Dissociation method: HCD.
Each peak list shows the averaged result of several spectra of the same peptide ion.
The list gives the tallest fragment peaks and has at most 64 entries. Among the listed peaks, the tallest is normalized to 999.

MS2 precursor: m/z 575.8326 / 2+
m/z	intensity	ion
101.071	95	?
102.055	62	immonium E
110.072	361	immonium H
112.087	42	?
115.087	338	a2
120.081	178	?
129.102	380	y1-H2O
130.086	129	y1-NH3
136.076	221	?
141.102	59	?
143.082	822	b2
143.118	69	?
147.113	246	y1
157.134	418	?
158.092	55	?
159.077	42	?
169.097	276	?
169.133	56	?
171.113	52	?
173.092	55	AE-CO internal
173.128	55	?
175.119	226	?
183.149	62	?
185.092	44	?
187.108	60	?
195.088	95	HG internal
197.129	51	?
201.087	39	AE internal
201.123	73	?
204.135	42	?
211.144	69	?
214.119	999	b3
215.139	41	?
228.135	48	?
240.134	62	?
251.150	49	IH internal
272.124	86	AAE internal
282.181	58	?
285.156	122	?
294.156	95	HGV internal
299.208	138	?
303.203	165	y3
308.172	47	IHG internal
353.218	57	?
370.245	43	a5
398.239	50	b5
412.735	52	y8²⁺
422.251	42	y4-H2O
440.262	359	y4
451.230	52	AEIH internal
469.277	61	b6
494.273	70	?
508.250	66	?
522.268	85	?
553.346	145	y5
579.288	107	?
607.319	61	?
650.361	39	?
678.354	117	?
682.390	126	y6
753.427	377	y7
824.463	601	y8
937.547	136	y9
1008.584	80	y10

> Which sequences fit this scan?
AAALAAEIHGVK [99%]

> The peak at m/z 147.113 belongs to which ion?
At m/z 147.113: y1, corresponding to the last residue (K), charge 1+.

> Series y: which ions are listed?
y1, y3, y4, y5, y6, y7, y8, y9 and y10.

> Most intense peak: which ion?
The annotation at m/z 214.119 is b3, which stands for the first 3 residues (AAA), charge 1+.

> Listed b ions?
b2, b3, b5 and b6.